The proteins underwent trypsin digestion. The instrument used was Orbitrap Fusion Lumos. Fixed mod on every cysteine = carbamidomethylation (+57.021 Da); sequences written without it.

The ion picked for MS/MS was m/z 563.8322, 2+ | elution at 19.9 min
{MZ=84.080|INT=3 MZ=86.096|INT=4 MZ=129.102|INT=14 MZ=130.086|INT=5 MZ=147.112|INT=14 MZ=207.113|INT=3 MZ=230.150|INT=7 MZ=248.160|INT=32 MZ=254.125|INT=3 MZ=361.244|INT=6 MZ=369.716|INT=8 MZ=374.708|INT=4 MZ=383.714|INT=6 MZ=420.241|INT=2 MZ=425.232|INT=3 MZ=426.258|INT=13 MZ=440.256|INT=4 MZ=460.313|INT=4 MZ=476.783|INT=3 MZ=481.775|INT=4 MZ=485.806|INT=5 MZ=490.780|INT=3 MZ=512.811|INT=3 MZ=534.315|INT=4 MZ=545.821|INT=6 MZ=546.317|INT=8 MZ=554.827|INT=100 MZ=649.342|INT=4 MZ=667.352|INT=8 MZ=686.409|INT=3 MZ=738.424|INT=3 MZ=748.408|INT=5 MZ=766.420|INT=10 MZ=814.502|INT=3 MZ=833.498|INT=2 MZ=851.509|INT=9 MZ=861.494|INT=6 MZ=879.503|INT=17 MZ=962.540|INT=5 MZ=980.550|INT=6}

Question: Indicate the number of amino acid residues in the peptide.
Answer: Peptide length = 9 residues.

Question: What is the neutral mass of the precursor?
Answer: Result 1125.650 Da; calc: (m/z − 1.00728) × 2.

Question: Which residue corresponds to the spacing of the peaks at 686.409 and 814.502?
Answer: The match is lysine (K): gap 128.093, residue mass 128.095.

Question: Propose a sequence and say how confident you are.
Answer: (+42.01)-NRKPEVITK
Conf.: fairly high
Close rivals: -

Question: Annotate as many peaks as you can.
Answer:
84.080,K-NH3 immonium
86.096,L/I immonium
129.102,y(1)-H2O
130.086,y(1)-NH3
147.112,y(1)
230.150,y(2)-H2O
248.160,y(2)
361.244,y(3)
374.708,b(6)-H2O++
383.714,b(6)++
440.256,b(7)++
460.313,y(4)
481.775,b(8)-H2O++
485.806,y(8)++
490.780,b(8)++
554.827,parent-H2O++
649.342,b(5)-H2O
667.352,b(5)
686.409,y(6)
738.424,a(6)
748.408,b(6)-H2O
766.420,b(6)
814.502,y(7)
851.509,a(7)
861.494,b(7)-H2O
879.503,b(7)
962.540,b(8)-H2O
980.550,b(8)

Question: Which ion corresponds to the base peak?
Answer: What appears at m/z 554.827 is parent-H2O++, namely the whole peptide after loss of water.

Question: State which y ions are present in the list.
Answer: y1, y2, y3, y4, y6, y7 and y8.

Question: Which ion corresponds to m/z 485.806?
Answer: The signal at m/z 485.806 corresponds to y(8)++, namely the last 8 residues (RKPEVITK), charge 2+.